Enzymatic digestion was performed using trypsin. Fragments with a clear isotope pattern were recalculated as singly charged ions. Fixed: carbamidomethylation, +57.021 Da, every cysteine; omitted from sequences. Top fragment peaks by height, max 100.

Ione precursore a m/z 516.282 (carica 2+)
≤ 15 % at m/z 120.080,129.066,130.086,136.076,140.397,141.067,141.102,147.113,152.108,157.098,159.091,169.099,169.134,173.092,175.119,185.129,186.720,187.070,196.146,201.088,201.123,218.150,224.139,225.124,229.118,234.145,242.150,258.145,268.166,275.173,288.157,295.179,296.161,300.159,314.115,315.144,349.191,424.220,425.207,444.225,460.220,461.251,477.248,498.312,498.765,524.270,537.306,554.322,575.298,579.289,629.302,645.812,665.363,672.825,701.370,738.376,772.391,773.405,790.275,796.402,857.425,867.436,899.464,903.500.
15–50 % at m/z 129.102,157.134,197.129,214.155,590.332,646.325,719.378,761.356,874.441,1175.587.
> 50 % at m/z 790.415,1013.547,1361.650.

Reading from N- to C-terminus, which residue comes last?
K (lysine).

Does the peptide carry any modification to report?
No, nothing to report.

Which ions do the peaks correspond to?
y1-18 = 129.102, y1-17 = 130.086, y1 = 147.113, y2-17 = 201.123, a2 = 214.155, y2 = 218.150, b2-18 = 224.139, b2-17 = 225.124, b2 = 242.150, b3-18 = 295.179, b3-17 = 296.161, y3 = 349.191, b4-18 = 424.220, b4-17 = 425.207, int LQMA = 444.225, y4-17 = 460.220, y4 = 477.248, b5-18 = 537.306, y5 = 590.332, b6-18 = 665.363, y6-18 = 701.370, y6 = 719.378, y7 = 790.415, b7-18 = 796.402, b8-18 = 867.436, y8 = 903.500

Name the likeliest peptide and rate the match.
QLAELQMAK (confidence 0.99)

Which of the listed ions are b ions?
b2.